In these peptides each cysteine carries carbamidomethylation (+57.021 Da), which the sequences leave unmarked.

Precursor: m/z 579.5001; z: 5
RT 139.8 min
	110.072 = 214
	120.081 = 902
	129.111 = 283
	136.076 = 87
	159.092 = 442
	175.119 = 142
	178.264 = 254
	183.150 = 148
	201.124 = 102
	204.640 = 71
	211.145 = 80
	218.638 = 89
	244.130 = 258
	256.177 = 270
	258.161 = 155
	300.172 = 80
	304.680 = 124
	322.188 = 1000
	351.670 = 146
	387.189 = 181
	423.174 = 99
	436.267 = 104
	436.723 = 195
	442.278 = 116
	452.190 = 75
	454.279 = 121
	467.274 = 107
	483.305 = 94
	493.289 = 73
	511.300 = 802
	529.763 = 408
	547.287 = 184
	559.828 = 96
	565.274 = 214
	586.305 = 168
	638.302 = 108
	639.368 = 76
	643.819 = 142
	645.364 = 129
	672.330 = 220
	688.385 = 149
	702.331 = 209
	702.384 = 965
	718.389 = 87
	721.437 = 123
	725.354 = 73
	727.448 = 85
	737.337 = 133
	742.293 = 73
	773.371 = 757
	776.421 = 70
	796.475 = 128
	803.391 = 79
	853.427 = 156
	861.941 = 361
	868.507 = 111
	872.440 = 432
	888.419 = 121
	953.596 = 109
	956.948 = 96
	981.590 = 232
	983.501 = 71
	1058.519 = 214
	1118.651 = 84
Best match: RVPTGPIFIHGGGNFGDIWVAHQDFR
How sure: 99%
Mods: none; Molecular formula: C134H193N39O34; Precursor error: +2.4 ppm; Matched intensity: 80%; Bond coverage: 20 of 25; Source protein: Exopolysaccharide polymerization protein (pssK, Q2K5A5); Protein positions: 80-105; Protein's organism: Rhizobium etli; Measured neutral mass: 2892.464 Da; Residues the ladder does not order: R1-V2, P3-T4, Q23-D24
Fragment matches:
175.119 y1
322.188 y2
565.274 y4
702.331 y5
351.670 y5++
773.371 y6
387.189 y6++
872.440 y7
436.723 y7++
1058.519 y8
529.763 y8++
586.305 y9++
643.819 y10++
672.330 y11++
888.419 y16++
956.948 y17++
638.302 y17+++
256.177 b2
454.279 b4
511.300 b5
304.680 b6++
721.437 b7
868.507 b8
981.590 b9
1118.651 b10
559.828 b10++
645.364 b13++
702.384 b14++
861.941 b17++
436.267 b4-H2O
218.638 b4-H2O++
493.289 b5-H2O
853.427 b17-NH3++
483.305 a5
953.596 a9
183.150 internal PI-CO
211.145 internal PI
300.172 internal IW
452.190 internal AHQD
110.072 immonium H
120.081 immonium F
159.092 immonium W

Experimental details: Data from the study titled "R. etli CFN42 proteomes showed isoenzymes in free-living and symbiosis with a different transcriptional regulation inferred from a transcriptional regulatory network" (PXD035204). Sample organism: Rhizobium etli CFN 42. For digestion, trypsin was used. Run on LTQ, fragmented with HCD.